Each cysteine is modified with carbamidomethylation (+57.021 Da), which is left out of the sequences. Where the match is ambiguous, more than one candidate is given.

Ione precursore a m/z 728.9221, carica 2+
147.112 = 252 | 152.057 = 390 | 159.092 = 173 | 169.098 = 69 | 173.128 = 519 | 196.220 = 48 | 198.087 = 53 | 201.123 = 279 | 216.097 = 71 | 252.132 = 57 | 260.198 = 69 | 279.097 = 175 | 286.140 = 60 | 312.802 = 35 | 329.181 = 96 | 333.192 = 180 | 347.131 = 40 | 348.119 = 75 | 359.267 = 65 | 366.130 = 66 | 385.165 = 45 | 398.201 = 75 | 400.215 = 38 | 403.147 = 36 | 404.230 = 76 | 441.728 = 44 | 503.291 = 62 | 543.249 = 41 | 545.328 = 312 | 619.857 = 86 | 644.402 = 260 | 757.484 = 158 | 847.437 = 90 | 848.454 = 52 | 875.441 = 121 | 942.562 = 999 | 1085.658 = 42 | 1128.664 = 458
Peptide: SLQSVGQIVGEVLK
Chance of being right: 0.99
PTMs: none; Calculated monoisotopic mass: 1455.8297 Da; Error: -0.0 ppm; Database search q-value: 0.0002; Organism: Caenorhabditis elegans; Order taken from the database: S1-L2, S4-V5, G6-Q7, G10-E11
Matched peaks:
147.112 → y1
173.128 → a2
198.087 → internal-QS-H2O
201.123 → b2
216.097 → internal-QS
260.198 → y2
286.140 → internal-VGE
329.181 → b3
359.267 → y3
398.201 → b4-H2O
545.328 → y5
619.857 → y12-H2O^2+
644.402 → y6
757.484 → y7
942.562 → y9
1128.664 → y11

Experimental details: The sample originates from Caenorhabditis elegans. Sample conditions: material: whole worm lysate, RNA bait pulldown; time: gravid adult; medium: NGM plates with E. coli HB101. Digestion of the proteins employed trypsin. The instrument was Q Exactive. Fragment peaks have been charge-reduced to 1+ wherever their charge could be determined.